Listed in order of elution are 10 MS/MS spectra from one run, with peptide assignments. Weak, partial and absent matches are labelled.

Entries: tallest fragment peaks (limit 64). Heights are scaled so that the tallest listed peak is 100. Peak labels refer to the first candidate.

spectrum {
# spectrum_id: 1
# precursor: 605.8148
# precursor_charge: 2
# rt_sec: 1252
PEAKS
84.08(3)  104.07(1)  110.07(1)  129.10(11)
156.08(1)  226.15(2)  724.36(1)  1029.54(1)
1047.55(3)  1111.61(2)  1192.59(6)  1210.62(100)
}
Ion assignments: 724.36 = y_6, 1029.54 = b_9, 1210.62 = precursor, 84.08 = immonium K-NH3
Assignment: KSRDGERTVY (confidence 60%)
Observed mass: 1209.615 Da

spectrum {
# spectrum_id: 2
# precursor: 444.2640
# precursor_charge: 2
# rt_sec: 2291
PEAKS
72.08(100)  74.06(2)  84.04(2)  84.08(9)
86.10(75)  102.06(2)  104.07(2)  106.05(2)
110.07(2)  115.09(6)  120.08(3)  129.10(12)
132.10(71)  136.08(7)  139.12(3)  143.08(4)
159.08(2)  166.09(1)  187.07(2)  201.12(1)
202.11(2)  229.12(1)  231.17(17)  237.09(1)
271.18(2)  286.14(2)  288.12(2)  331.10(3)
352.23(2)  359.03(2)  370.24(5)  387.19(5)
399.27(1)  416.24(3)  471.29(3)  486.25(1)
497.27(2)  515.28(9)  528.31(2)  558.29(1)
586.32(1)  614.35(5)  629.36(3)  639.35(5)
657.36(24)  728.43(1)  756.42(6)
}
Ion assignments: 132.10 = y_1 +L, 231.17 = y_2 +V, 143.08 = b_2 +AA, 271.18 = b_3 +K, 370.24 = b_4 +V, 471.29 = b_5 +T, 528.31 = b_6 +G, 657.36 = b_7 +E, 756.42 = b_8 +V, 352.23 = b_4-H2O, 639.35 = b_7-H2O, 115.09 = a_2, 629.36 = a_7, 728.43 = a_8, 159.08 = internal TG, 187.07 = internal GE, 201.12 = internal VT, 229.12 = internal EV, 286.14 = internal GEV, 288.12 = internal TGE, 387.19 = internal VTGE, 72.08 = immonium V, 74.06 = immonium T, 84.04 = immonium E-H2O, 84.08 = immonium K-NH3, 86.10 = immonium L/I, 102.06 = immonium E
Assignment: AAKVTGEVL (confidence 99%)
Precursor mass error: +1.2 ppm
Observed mass: 886.513 Da

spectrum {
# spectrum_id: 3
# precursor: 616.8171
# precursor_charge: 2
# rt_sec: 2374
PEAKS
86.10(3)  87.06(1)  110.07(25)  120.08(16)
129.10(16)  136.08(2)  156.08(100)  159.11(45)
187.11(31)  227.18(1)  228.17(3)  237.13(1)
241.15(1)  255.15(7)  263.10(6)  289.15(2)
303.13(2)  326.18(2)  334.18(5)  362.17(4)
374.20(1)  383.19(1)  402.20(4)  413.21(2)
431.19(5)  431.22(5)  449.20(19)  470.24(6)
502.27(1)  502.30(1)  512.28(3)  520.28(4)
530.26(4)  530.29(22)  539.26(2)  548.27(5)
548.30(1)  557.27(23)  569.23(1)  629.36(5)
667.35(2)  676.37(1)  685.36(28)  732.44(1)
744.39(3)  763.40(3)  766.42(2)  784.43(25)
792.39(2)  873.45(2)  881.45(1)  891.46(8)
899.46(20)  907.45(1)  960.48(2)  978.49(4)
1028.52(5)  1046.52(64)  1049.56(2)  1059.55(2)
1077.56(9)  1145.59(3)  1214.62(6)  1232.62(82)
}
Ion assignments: 156.08 = y_1 +H, 255.15 = y_2 +V, 326.18 = y_3 +A, 413.21 = y_4 +S, 470.24 = y_5 +G, 557.27 = y_6 +S, 685.36 = y_7 +K, 784.43 = y_8 +V, 899.46 = y_9 +D, 1046.52 = y_10 +F, 1145.59 = y_11 +V, 187.11 = b_2 +SV, 334.18 = b_3 +F, 449.20 = b_4 +D, 548.27 = b_5 +V, 676.37 = b_6 +K, 763.40 = b_7 +S, 907.45 = b_9 +GS, 978.49 = b_10 +A, 1077.56 = b_11 +V, 237.13 = y_2-H2O, 539.26 = y_6-H2O, 667.35 = y_7-H2O, 766.42 = y_8-H2O, 881.45 = y_9-H2O, 1028.52 = y_10-H2O, 431.19 = b_4-H2O, 530.26 = b_5-H2O, 402.20 = b_8-NH3^2+, 960.48 = b_10-H2O, 1059.55 = b_11-H2O, 159.11 = a_2, 520.28 = a_5, 1049.56 = a_11, 1232.62 = precursor, 228.17 = internal VK, 263.10 = internal FD, 303.13 = internal SGSA, 362.17 = internal VFD, 110.07 = immonium H, 120.08 = immonium F
Assignment: SVFDVKSGSAVH (confidence 99%)
Precursor mass error: -0.0 ppm
Observed mass: 1231.620 Da

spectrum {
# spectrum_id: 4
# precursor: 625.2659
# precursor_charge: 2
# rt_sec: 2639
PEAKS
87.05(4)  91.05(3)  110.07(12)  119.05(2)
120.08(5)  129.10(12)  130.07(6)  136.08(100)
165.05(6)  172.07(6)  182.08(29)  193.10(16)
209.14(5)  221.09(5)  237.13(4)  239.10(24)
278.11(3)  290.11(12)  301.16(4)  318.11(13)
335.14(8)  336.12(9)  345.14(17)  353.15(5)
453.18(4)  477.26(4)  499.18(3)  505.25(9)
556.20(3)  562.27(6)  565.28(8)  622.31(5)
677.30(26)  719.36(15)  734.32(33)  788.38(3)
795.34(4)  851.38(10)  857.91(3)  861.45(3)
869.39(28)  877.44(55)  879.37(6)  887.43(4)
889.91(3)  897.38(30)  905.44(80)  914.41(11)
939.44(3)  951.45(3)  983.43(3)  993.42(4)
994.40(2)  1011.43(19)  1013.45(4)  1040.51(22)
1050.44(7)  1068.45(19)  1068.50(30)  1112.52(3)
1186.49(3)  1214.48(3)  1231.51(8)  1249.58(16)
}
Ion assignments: 182.08 = y_1 +Y, 239.10 = y_2 +G, 353.15 = y_3 +N, 301.16 = b_3 +SGR, 505.25 = b_5 +GF, 562.27 = b_6 +G, 677.30 = b_7 +D, 734.32 = b_8 +G, 897.38 = b_9 +Y, 1011.43 = b_10 +N, 1068.45 = b_11 +G, 221.09 = y_2-H2O, 335.14 = y_3-H2O, 336.12 = y_3-NH3, 499.18 = y_4-NH3, 556.20 = y_5-NH3, 879.37 = b_9-H2O, 993.42 = b_10-H2O, 994.40 = b_10-NH3, 1050.44 = b_11-H2O, 477.26 = a_5, 869.39 = a_9, 983.43 = a_10, 172.07 = internal NG, 278.11 = internal YN, 87.05 = immonium N, 120.08 = immonium F, 136.08 = immonium Y
Assignment: SGRGFGDGYNGY (confidence 99%)
Precursor mass error: +1.0 ppm
Observed mass: 1248.517 Da
Apparently also in the isolation window: HVRGDGPWYY (2+), giving 237.13 = b_2, 345.14 = y_2, 565.28 = b_5, 622.31 = b_6, 719.36 = b_7, 905.44 = b_8, 1013.45 = y_8, 1068.50 = b_9, 1112.52 = y_9

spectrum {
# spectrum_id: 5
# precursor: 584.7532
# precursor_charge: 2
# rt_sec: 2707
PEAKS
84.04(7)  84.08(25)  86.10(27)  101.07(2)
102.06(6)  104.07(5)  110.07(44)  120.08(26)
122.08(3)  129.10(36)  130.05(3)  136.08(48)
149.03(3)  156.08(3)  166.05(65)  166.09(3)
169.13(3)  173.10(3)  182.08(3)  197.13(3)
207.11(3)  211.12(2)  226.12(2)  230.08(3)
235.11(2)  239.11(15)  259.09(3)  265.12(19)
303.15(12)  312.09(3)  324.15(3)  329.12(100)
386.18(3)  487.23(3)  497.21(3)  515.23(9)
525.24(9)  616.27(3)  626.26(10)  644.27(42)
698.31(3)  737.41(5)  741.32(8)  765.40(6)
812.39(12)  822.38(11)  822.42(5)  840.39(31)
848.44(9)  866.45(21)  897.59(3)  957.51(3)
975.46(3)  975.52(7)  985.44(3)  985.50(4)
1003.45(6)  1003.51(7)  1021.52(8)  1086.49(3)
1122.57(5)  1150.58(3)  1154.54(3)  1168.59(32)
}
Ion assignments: 166.05 = y_1 +M(+15.99), 329.12 = y_2 +Y, 525.24 = y_4 +PV, 239.11 = b_2 +HT, 386.18 = b_3 +F, 515.23 = b_4 +E, 644.27 = b_5 +E, 741.32 = b_6 +P, 840.39 = b_7 +V, 1003.45 = b_8 +Y, 265.12 = y_2-CH4SO, 497.21 = b_4-H2O, 626.26 = b_5-H2O, 822.38 = b_7-H2O, 985.44 = b_8-H2O, 211.12 = a_2, 487.23 = a_4, 616.27 = a_5, 812.39 = a_7, 975.46 = a_8, 169.13 = internal PV-CO, 197.13 = internal PV, 259.09 = internal EE, 84.04 = immonium E-H2O, 102.06 = immonium E, 110.07 = immonium H, 120.08 = immonium F, 136.08 = immonium Y
Assignment: HTFEEPVYM(+15.99) (confidence 99%)
Precursor mass error: +1.0 ppm
Observed mass: 1167.492 Da

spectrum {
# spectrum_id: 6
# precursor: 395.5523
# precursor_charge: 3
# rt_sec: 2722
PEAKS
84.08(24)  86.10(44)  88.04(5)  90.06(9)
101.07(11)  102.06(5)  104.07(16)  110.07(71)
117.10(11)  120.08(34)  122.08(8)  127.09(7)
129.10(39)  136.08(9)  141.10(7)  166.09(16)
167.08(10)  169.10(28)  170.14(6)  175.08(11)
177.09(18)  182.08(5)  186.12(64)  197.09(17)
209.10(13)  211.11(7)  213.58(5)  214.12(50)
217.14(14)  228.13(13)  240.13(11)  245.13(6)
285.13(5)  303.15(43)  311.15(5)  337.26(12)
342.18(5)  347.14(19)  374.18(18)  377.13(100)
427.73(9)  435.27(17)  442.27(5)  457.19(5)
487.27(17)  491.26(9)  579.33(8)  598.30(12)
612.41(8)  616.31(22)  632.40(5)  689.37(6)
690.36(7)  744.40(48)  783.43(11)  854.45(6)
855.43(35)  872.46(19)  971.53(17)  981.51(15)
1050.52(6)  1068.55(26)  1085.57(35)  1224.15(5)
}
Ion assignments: 166.09 = y_1 +F, 303.15 = y_2 +H, 374.18 = y_3 +A, 487.27 = y_4 +L, 616.31 = y_5 +E, 744.40 = y_6 +K, 872.46 = y_7 +Q, 971.53 = y_8 +V, 1085.57 = y_9 +N, 214.12 = b_2 +VN, 285.13 = y_2-H2O, 598.30 = y_5-H2O, 854.45 = y_7-H2O, 855.43 = y_7-NH3, 427.73 = y_7-H2O^2+, 1068.55 = y_9-NH3, 197.09 = b_2-NH3, 186.12 = a_2, 209.10 = internal AH, 228.13 = internal VQ, 342.18 = internal NVQ, 442.27 = internal KELA, 84.08 = immonium K-NH3, 86.10 = immonium L/I, 101.07 = immonium Q, 102.06 = immonium E, 110.07 = immonium H, 120.08 = immonium F
Assignment: VNVQKELAHF (confidence 99%)
Precursor mass error: +0.1 ppm
Observed mass: 1183.635 Da

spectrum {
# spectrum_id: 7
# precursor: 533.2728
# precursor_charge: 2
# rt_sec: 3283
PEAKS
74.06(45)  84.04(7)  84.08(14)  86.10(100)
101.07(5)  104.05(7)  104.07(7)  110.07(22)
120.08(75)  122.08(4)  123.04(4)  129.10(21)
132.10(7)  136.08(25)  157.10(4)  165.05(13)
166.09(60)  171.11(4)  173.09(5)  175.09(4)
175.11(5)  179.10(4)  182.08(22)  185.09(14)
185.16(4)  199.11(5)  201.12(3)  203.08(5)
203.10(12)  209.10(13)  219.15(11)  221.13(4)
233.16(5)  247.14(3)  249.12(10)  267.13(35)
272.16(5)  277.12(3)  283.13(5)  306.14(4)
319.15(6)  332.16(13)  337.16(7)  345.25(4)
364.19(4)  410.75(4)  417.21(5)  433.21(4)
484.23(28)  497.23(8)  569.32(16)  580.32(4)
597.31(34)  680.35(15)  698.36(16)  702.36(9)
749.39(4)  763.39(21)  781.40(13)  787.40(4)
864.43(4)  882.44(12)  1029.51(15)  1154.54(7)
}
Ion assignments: 166.09 = y_1 +F, 267.13 = y_2 +T, 209.10 = b_2 +HA, 337.16 = b_3 +Q, 484.23 = b_4 +F, 597.31 = b_5 +I, 698.36 = b_6 +T, 249.12 = y_2-H2O, 319.15 = b_3-H2O, 680.35 = b_6-H2O, 781.40 = b_7-H2O, 882.44 = b_8-H2O, 569.32 = a_5, 175.11 = internal TT-CO, 185.09 = internal TT-H2O, 203.10 = internal TT, 74.06 = immonium T, 84.04 = immonium Q-NH3, 86.10 = immonium L/I, 101.07 = immonium Q, 110.07 = immonium H, 120.08 = immonium F
Assignment: HAQFITTTF (confidence 99%)
Precursor mass error: +1.8 ppm
Observed mass: 1064.531 Da

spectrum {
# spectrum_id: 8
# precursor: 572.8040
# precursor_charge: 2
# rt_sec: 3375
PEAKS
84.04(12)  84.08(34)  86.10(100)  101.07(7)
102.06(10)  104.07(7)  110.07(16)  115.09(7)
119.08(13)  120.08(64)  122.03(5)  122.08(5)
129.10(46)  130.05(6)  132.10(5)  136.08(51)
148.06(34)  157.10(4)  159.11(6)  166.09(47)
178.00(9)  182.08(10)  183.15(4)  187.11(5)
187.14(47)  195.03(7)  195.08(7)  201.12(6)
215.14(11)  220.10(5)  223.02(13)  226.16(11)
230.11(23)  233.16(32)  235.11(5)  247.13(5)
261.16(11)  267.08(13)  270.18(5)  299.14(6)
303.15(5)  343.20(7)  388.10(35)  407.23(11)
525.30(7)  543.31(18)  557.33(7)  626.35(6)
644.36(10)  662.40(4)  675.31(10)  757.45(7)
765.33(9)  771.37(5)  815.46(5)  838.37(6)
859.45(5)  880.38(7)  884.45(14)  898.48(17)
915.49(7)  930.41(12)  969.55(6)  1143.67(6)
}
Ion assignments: 148.06 = y_1 +E, 247.13 = y_2 +V, 915.49 = y_8, 230.11 = b_2 +TQ, 343.20 = b_3 +L, 898.48 = b_8, 130.05 = y_1-H2O, 270.18 = internal IGV, 84.04 = immonium E-H2O, 86.10 = immonium L/I, 101.07 = immonium Q, 102.06 = immonium E, 110.07 = immonium H, 120.08 = immonium F
Assignment: TQLFHTIGVE (confidence 90%)
Precursor mass error: +0.9 ppm
Observed mass: 1143.593 Da

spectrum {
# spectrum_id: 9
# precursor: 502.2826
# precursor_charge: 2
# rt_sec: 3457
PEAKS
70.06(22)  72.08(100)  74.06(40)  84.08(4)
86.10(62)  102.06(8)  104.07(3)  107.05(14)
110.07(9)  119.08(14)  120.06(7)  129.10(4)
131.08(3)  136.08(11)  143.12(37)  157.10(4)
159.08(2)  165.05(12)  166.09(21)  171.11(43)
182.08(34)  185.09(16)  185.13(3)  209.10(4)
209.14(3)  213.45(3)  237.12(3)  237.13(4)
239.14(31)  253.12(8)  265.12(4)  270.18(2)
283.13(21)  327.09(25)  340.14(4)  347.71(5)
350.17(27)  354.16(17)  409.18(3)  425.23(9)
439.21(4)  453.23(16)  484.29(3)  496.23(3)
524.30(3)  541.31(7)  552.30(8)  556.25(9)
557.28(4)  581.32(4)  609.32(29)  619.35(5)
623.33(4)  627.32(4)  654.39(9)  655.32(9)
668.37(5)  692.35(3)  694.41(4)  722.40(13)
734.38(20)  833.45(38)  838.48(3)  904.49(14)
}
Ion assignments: 166.09 = y_1 +F, 253.12 = y_2 +S, 350.17 = y_3 +P, 619.35 = y_5 +RL, 734.38 = y_6 +D, 833.45 = y_7 +V, 904.49 = y_8 +A, 171.11 = b_2 +VA, 270.18 = b_3 +V, 541.31 = b_5 +DR, 654.39 = b_6 +L, 838.48 = b_8 +PS, 143.12 = a_2, 157.10 = internal PS-CO, 185.09 = internal PS, 484.29 = internal VDRL, 70.06 = immonium P, 72.08 = immonium V, 86.10 = immonium L/I
Assignment: VAVDRLPSF (confidence 99%)
Precursor mass error: +0.8 ppm
Observed mass: 1002.551 Da

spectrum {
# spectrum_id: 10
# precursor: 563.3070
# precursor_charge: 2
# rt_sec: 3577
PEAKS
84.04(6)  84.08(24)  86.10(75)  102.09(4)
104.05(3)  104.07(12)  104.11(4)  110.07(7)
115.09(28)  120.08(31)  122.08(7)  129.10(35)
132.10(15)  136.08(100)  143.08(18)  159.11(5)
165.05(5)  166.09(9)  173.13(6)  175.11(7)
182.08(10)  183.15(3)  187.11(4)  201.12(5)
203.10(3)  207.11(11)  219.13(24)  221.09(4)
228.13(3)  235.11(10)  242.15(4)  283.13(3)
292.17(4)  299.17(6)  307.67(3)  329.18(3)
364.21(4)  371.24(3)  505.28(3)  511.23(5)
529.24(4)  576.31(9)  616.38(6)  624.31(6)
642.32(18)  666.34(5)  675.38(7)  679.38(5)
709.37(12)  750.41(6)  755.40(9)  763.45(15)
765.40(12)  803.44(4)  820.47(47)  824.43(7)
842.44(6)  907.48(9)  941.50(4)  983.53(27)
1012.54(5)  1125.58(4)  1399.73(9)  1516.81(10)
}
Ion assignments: 132.10 = y_1 +L, 219.13 = y_2 +S, 616.38 = y_5 +RLQ, 763.45 = y_6 +F, 820.47 = y_7 +G, 983.53 = y_8 +Y, 143.08 = b_2 +AA, 666.34 = b_6, 907.48 = b_8 +LQ, 201.12 = y_2-H2O, 329.18 = y_3-H2O, 803.44 = y_7-NH3, 115.09 = a_2, 207.11 = internal AY-CO, 221.09 = internal YG, 235.11 = internal AY, 242.15 = internal LQ, 84.04 = immonium Q-NH3, 86.10 = immonium L/I, 120.08 = immonium F, 136.08 = immonium Y
Assignment: AAYGFRLQSL (confidence 99%)
Precursor mass error: +1.4 ppm
Observed mass: 1124.599 Da

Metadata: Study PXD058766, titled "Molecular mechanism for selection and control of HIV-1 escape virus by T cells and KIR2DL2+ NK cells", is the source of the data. The study covers Homo sapiens and Human immunodeficiency virus 1. Conditions of this sample: strain: CD4.221-C*12:02; material: B lymphoblastoid cells; treatment: HIV-1 NL4-3 PolV472A infection; genotype: virus Pol V472A mutant; time: 3 days post infection; extract: HLA class I peptides (W6/32 immunoprecipitation); fraction: odd fraction pool. Digestion enzyme: none used. Mass spectrometer: Q Exactive HF.